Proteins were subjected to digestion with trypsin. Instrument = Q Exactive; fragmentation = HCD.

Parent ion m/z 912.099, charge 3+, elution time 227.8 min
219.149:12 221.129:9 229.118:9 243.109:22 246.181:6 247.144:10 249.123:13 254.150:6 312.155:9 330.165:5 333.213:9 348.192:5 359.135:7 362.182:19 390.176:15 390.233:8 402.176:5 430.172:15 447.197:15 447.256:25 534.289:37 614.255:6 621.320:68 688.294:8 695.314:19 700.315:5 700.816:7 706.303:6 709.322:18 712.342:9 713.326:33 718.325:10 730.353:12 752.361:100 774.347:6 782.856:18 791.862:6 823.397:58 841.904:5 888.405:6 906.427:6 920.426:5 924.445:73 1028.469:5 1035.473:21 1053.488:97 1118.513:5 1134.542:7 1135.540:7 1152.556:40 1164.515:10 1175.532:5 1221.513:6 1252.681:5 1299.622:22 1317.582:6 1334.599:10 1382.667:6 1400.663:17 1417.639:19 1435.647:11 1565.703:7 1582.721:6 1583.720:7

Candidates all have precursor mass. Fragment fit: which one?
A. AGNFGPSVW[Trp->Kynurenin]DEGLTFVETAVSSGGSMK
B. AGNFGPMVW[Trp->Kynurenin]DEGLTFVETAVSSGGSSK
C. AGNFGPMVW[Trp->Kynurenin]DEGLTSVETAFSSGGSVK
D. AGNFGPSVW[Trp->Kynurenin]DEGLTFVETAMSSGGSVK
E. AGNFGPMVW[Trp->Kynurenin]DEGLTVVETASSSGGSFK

The answer is D. For the b and y ions, the match counts are 18 for A, 4 for B, 10 for C, 22 for D and 4 for E.

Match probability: 90%
Interpreted peaks: int(FV-28) at 219.149; int(TF-28) at 221.129; int(VE) at 229.118; b3 at 243.109; y2 at 246.181; int(FV) at 247.144; int(TF) at 249.123; int(VET-18) at 312.155; int(VET) at 330.165; y3 at 333.213; int(TFV) at 348.192; a4 at 362.182; b4 at 390.176; y4 at 390.233; b5-17 at 430.172; b5 at 447.197; y5 at 447.256; y6 at 534.289; b7-17 at 614.255; y7 at 621.320; b8-18 at 712.342; b8-17 at 713.326; b8 at 730.353; y8 at 752.361; y9 at 823.397; y17-17^2 at 841.904; b9 at 920.426; y10 at 924.445; y11 at 1053.488; y12-18 at 1134.542; y12-17 at 1135.540; y12 at 1152.556; b12 at 1221.513; y13 at 1299.622; b13-17 at 1317.582; b13 at 1334.599; y14-18 at 1382.667; y14 at 1400.663; b14-18 at 1417.639; b14 at 1435.647; b15-17 at 1565.703; b15 at 1582.721; b15 isotope at 1583.720